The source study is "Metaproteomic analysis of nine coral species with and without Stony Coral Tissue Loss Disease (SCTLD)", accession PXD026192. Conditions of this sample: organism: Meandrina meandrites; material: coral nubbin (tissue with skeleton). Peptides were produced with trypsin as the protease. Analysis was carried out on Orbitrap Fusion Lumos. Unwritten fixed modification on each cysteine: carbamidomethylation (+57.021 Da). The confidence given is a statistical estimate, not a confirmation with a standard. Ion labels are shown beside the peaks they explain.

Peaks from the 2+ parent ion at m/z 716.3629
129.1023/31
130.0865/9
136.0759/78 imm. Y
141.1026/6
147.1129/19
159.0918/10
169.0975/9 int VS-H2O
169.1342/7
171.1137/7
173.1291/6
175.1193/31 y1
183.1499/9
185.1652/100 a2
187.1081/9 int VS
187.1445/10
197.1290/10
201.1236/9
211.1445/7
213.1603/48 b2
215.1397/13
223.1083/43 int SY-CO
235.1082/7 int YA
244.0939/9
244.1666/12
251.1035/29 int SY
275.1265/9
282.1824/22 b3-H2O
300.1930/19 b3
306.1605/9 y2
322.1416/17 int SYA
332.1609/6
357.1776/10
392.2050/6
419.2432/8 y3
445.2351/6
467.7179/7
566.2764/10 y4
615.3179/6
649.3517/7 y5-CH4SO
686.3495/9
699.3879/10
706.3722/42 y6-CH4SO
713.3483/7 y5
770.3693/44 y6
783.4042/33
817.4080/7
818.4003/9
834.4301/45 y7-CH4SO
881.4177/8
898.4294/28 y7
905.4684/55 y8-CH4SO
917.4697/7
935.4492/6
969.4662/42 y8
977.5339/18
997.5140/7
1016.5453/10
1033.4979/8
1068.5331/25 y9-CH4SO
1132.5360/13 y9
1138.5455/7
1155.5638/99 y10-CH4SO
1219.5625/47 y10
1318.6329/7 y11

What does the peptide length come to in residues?
Number of residues: 12.

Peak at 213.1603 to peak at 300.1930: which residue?
Observed 87.0327, residue mass 87.0320, matched to serine (S).

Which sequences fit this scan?
IVSYAQGFM(ox)LMR - 0.98

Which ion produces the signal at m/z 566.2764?
m/z 566.2764 = y4; the last 4 residues (MLMR), charge 1+.

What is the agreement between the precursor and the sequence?
m/z calculated: 716.3598. Resulting error: +4.3 ppm.

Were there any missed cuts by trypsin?
There are none.